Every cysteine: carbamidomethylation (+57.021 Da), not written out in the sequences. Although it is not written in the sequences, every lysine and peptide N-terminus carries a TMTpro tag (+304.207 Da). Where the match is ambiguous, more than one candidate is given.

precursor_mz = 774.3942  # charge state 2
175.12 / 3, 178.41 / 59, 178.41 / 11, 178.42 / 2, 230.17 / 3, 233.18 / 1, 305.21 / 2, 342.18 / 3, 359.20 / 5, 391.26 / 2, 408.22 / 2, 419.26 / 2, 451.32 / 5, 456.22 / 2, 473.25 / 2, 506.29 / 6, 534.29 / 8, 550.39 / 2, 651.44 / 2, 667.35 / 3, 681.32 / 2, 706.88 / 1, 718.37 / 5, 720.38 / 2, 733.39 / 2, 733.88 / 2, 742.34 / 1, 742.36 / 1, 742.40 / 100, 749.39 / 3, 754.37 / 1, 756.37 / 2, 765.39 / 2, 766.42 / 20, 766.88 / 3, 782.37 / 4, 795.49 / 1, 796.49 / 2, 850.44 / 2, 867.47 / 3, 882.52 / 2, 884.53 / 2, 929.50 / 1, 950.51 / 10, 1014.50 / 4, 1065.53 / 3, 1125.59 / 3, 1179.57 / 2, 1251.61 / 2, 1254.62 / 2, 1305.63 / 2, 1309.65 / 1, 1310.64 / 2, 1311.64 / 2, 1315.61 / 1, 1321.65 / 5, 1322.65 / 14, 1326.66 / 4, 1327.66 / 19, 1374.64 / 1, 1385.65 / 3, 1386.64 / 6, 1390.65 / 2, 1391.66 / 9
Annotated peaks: 175.12 y1 +R, 359.20 y3 +PS, 473.25 y4 +N, 766.42 y7 +PPV, 867.47 y8 +T, 1014.50 y9 +M[Oxidation], 419.26 b1 +N, 534.29 b2 +D, 681.32 b3 +M[Oxidation], 782.37 b4 +T, 342.18 y3-NH3, 456.22 y4-NH3, 749.39 y7-NH3, 850.44 y8-NH3, 950.51 y9-CH4SO, 1065.53 y10-CH4SO, 718.37 b4-CH4SO, 1125.59 b8-CH4SO, 391.26 a1, 506.29 a2, 754.37 a4, 742.40 precursor-CH4SO²⁺, 765.39 precursor-H2O²⁺, 305.21 tag ion
Peptide call: NDM[Oxidation]TPPVNPSR
Confidence: 0.99
Modifications: oxidation on M3 | Calculated monoisotopic mass: 1546.7734 Da | Intensity explained: 51% | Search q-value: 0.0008 | Protein match: Calnexin (CANX, P27824) | Protein's organism: Homo sapiens | Stretches of unproven order: P5-V7, P9-S10

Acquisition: The analysed material came from Homo sapiens. Experimental condition: strain: HCT116; material: cell lysate; extract: soluble fraction after 48-58 °C heat gradient; multiplexed treatments: water control, O-acetyl-ADP-ribose, ADP-ribose, nicotinamide, NAD, AMP (1 mM each). The sample was digested using trypsin. MS instrument: Orbitrap Fusion Lumos | fragmentation: HCD.